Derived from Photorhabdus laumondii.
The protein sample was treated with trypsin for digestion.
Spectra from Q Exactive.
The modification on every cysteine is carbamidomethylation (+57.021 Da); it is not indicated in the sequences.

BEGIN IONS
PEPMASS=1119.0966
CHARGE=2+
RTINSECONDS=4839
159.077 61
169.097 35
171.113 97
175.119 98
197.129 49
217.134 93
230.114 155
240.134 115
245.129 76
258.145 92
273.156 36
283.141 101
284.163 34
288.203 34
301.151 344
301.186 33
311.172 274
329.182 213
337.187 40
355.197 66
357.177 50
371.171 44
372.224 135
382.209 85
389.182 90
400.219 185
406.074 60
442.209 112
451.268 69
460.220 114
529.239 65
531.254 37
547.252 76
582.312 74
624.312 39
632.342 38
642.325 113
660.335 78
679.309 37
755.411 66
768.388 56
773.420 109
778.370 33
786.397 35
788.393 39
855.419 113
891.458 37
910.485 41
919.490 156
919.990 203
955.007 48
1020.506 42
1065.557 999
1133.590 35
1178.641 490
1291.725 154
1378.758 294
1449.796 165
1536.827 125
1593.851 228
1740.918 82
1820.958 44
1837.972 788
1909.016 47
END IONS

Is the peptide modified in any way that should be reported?
No, there is none to report.

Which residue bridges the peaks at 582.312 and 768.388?
The residue mass of tryptophan (W) is 186.079, which matches the gap of 186.076.

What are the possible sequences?
AVSAAPFGSASILPISWMYIR
ID confidence: firm, 99%

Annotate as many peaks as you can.
y8 = 1065.557; y16 = 1837.972; y9 = 1178.641; y11 = 1378.758; b4-H2O = 311.172; y14 = 1593.851; b4 = 329.182; y16^2 13C = 919.990; b5 = 400.219; y12 = 1449.796; y16^2 = 919.490; int. SAA = 230.114; y10 = 1291.725; a5 = 372.224; y13 = 1536.827; b3-H2O = 240.134; int. PFGSA = 460.220; y6 = 855.419; y1 = 175.119; b2 = 171.113; int. PF-CO = 217.134; b3 = 258.145; int. PFGS = 389.182; b5-H2O = 382.209; y15 = 1740.918; int. PFGSAS = 547.252; int. PF = 245.129; y4 = 582.312; y3 = 451.268; int. SA = 159.077; y5 = 768.388; y17^2 = 955.007; y17 = 1909.016; y16-NH3 = 1820.958; y16-H2O^2 = 910.485; b9 = 788.393; int. AP = 169.097; y2 = 288.203; a4 = 301.186; int. PISWMY = 778.370

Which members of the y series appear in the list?
y1, y2, y3, y4, y5, y6, y8, y9, y10, y11, y12, y13, y14, y15, y16 and y17.

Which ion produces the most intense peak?
The ion y8 gives the peak at m/z 1065.557; it corresponds to the last 8 residues (PISWMYIR), charge 1+.